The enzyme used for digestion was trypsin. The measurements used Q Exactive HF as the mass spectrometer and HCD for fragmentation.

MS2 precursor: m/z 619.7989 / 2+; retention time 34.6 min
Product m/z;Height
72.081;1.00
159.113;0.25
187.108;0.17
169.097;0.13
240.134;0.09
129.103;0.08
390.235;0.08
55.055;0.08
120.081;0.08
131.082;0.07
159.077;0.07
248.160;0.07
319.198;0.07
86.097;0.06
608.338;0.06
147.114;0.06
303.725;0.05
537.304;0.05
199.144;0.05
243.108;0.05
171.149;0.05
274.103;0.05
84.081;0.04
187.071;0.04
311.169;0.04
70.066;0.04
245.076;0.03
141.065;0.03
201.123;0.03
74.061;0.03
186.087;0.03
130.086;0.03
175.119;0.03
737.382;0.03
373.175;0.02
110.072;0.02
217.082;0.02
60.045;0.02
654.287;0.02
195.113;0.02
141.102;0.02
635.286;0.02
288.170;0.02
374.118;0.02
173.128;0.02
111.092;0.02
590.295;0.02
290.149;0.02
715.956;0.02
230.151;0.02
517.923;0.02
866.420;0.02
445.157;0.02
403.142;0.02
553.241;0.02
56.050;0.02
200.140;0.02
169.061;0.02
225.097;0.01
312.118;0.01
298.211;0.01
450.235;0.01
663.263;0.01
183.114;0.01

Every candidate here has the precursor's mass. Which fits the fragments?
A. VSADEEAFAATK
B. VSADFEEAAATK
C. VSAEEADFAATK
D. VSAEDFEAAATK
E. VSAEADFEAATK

A. Matches (b and y ions) = 10 for A, 7 for B, 6 for C, 6 for D and 5 for E.

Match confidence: 0.99
Peak identities: 72.081: imm. V, 159.113: a2, 187.108: b2, 169.097: b2-H2O, 240.134: b3-H2O, 129.103: y1-H2O, 390.235: y4, 120.081: imm. F, 131.082: SA-CO internal, 159.077: SA internal, 248.160: y2, 319.198: y3, 608.338: y6, 147.114: y1, 537.304: y5, 274.103: SAD internal, 84.081: imm. K-NH3, 187.071: AD internal, 245.076: DE internal, 141.065: SA-H2O internal, 74.061: imm. T, 130.086: y1-NH3, 737.382: y7, 373.175: b4, 217.082: DE-CO internal, 60.045: imm. S, 374.118: DEE internal, 290.149: AFA internal, 230.151: a3, 866.420: y8, 445.157: ADEE internal